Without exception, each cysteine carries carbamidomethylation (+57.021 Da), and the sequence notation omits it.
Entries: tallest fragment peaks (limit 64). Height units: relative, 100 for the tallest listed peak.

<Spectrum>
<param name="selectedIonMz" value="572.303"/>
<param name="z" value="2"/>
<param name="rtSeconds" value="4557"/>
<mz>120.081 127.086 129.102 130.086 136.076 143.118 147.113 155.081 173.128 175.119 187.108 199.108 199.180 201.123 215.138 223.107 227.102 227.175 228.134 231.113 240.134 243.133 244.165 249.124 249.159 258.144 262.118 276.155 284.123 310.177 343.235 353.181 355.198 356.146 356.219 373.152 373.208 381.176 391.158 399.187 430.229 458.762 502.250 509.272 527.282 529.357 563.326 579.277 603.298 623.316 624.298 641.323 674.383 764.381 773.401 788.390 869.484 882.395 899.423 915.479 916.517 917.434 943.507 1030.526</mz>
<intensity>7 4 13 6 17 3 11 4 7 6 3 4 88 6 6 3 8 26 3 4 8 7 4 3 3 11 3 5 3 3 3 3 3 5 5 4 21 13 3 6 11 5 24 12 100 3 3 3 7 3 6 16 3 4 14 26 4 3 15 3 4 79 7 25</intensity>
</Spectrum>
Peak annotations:
mz,ion
527.282,y5
199.180,a2
917.434,y8
227.175,b2
788.390,y7
1030.526,y9
373.208,y3
641.323,y6
899.423,y8-H2O
381.176,internal-PGPE
129.102,y1-H2O
509.272,y5-H2O
430.229,y4
147.113,y1
258.144,y2-H2O
227.102,internal-PE
120.081,imm. F
243.133,internal-IQ(deam)
215.138,internal-IQ(deam)-CO
130.086,y1-NH3
624.298,y6-NH3
276.155,y2
356.219,b3
127.086,internal-PG-CO
199.108,internal-PE-CO
155.081,internal-PG
355.198,y3-H2O
284.123,internal-GPE
391.158,internal-Q(deam)FN
623.316,y6-H2O
262.118,internal-FN
Best hit: IIQ(deam)FNPGPEK
Conf.: 99%
Calculated monoisotopic mass: 1142.5972 Da
Bonds covered: 9 of 9
Taxon: Homo sapiens
Observed mass: 1142.591 Da
Residues whose order the peaks leave open: none

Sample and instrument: Taxon: Homo sapiens. Conditions of this sample: run type: fraction series; strain: HEK293; material: cells; dose: 250 µg peptide; fraction: 05. Protease: trypsin. Method used for fragmentation: HCD.